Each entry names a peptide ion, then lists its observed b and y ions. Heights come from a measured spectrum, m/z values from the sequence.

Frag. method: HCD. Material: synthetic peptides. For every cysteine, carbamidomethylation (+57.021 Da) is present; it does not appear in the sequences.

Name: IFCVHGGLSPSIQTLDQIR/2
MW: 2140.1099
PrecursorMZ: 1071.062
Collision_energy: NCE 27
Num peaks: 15
416.262 40 y3
421.190 40 b3
657.318 80 b5
714.339 40 b6
771.361 20 b7
811.436 100 y15²⁺
860.971 20 y16²⁺
884.445 60 b8
940.986 40 y17²⁺
971.477 60 b9
1170.648 100 y10
1257.680 80 y11
1427.785 40 y13
1484.807 100 y14
1621.866 40 y15

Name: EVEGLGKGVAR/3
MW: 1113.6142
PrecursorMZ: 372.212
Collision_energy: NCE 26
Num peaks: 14
175.119 6 y1
229.118 2 b2
246.156 10 y2
265.674 6 y5²⁺
294.185 46 y6²⁺
345.224 5 y3
350.727 16 y7²⁺
379.238 100 y8²⁺
402.246 45 y4
443.759 89 y9²⁺
493.293 6 y10²⁺
530.341 5 y5
587.362 22 y6
757.468 1 y8

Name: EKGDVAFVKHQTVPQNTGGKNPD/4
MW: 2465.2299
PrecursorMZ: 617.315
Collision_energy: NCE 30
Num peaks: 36
231.098 77 y2
258.145 4 b2
294.143 3 y6²⁺
315.166 4 b3
344.667 12 y7²⁺
345.140 17 y3
401.688 3 y8²⁺
430.193 8 b4
447.570 5 b12³⁺
473.235 5 y4
480.593 6 b13³⁺
512.944 8 b14³⁺
514.244 72 y10²⁺
529.262 8 b5
530.257 21 y5
555.630 9 b15³⁺
556.298 5 b10²⁺
587.278 100 y6
593.644 8 b16³⁺
600.299 13 b6
620.328 6 b11²⁺
627.327 9 b17³⁺
670.852 14 b12²⁺
688.326 36 y7
708.039 3 b20³⁺
720.386 78 b13²⁺
746.054 2 b21³⁺
747.367 9 b7
768.912 7 b14²⁺
802.369 34 y8
832.941 19 b15²⁺
846.436 6 b8
889.963 11 b16²⁺
930.428 3 y9
1027.480 11 y10
1439.764 4 b13

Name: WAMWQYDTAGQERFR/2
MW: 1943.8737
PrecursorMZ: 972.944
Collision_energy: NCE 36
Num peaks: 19
175.119 24 y1
258.124 100 b2
322.187 13 y2
389.164 36 b3
432.228 3 y7²⁺
478.288 10 y3
482.752 57 y8²⁺
540.265 2 y9²⁺
575.244 9 b4
685.826 5 y11²⁺
703.302 5 b5
778.866 18 y12²⁺
792.411 3 y6
844.386 12 y13²⁺
863.448 3 y7
879.904 4 y14²⁺
964.496 41 y8
1079.523 5 y9
1242.586 10 y10

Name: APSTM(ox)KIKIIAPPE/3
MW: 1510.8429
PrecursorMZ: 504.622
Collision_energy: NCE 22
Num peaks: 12
169.097 3 b2
245.113 36 y2
342.166 31 y3
413.203 2 y4
493.789 1 b9²⁺
550.331 11 b10²⁺
578.344 2 y10²⁺
585.849 100 b11²⁺
634.376 61 b12²⁺
672.384 6 y12²⁺
682.902 1 b13²⁺
720.910 3 y13²⁺

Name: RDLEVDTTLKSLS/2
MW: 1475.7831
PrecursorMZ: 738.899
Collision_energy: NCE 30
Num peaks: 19
219.134 2 y2
272.135 5 b2
306.166 2 y3
385.219 2 b3
415.206 4 b7²⁺
434.261 27 y4
465.730 2 b8²⁺
514.262 9 b4
547.345 5 y5
586.320 6 b10²⁺
613.330 11 b5
629.836 96 b11²⁺
686.378 37 b12²⁺
728.357 33 b6
749.440 4 y7
829.405 10 b7
930.453 39 b8
1043.537 100 b9
1171.632 18 b10